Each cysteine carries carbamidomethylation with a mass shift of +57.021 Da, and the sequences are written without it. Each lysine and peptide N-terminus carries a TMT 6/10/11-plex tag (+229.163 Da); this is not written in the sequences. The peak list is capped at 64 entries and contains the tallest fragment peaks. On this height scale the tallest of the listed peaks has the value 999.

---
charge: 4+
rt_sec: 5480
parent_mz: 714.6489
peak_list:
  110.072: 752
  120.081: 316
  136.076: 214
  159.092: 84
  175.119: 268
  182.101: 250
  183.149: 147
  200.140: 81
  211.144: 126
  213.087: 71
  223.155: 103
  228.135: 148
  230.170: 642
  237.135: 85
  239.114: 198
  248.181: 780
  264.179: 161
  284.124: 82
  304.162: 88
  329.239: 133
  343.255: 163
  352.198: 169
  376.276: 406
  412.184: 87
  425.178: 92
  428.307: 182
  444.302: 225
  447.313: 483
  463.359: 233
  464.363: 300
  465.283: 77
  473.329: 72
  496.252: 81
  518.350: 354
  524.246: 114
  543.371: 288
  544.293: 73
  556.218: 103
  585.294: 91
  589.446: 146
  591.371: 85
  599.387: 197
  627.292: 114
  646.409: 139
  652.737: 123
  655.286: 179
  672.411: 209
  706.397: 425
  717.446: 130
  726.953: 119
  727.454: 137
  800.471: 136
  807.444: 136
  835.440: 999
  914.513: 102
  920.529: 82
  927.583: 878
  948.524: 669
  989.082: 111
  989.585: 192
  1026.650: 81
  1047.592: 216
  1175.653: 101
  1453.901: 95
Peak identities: y1 +K at 376.276 | y2 +A at 447.313 | y3 +A at 518.350 | y4 +Q at 646.409 | y5 +A at 717.446 | y7 +PL at 927.583 | y8 +V at 1026.650 | b1 +V at 329.239 | b2 +V at 428.307 | b3 +Y at 591.371 | b4 +D at 706.397 | b5 +E at 835.440 | b6 +L at 948.524 | b7 +V at 1047.592 | b8 +Q at 1175.653 | a5 at 807.444 | a6 at 920.529 | internal PL-CO at 183.149 | internal VQ-CO at 200.140 | internal PL at 211.144 | internal VQ at 228.135 | internal HV at 237.135 | internal TH at 239.114 | internal GETH at 425.178 | immonium H at 110.072 | immonium Y at 136.076 | tag ion at 230.170
Matches: {"VVYDELVQVMGETHVPLAQAAK": "very high, 99%"}
Mass error: -0.1 ppm; Bonds covered: 15 of 21; Precursor neutral mass: 2854.566 Da

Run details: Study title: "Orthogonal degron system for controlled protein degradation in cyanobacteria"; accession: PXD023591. The sample under study is from Synechococcus elongatus PCC 7942 = FACHB-805. Acetone precipitation, TFE-assisted reduction/alkylation, trypsin/LysC digestion, C18 StageTip cleanup, TMT labelling and pooling; nanoLC C18 125-min gradient on Q Exactive HF-X, top-15 HCD DDA. The protease used was trypsin.